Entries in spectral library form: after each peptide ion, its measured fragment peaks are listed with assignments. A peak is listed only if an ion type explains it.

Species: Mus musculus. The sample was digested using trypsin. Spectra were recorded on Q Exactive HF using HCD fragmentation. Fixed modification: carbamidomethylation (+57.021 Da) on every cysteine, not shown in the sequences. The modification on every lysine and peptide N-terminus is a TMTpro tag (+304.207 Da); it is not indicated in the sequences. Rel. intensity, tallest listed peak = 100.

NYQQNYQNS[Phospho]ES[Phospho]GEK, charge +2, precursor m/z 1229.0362
136.076(10) [Imm-Y]
305.214(64) [tag ion]
391.263(24) [a(1)]
419.257(88) [b(1)]
451.320(100) [y(1)]
554.326(29) [a(2)]
580.362(10) [y(2)]
582.322(58) [b(2)]
637.384(40) [y(3)]
682.384(14) [a(3)]
693.353(6) [b(3)-NH3]
706.406(30) [y(4)-H3PO4]
710.380(50) [b(3)]
810.445(8) [a(4)]
821.412(6) [b(4)-NH3]
835.447(11) [y(5)-H3PO4]
838.439(33) [b(4)]
924.484(7) [a(5)]
935.456(8) [b(5)-NH3]
952.481(39) [b(5)]
1087.548(18) [a(6)]
1097.533(6) [b(6)-H2O]
1115.545(27) [b(6)]
1243.601(16) [b(7)]
1357.643(14) [b(8)]
Confidence: confident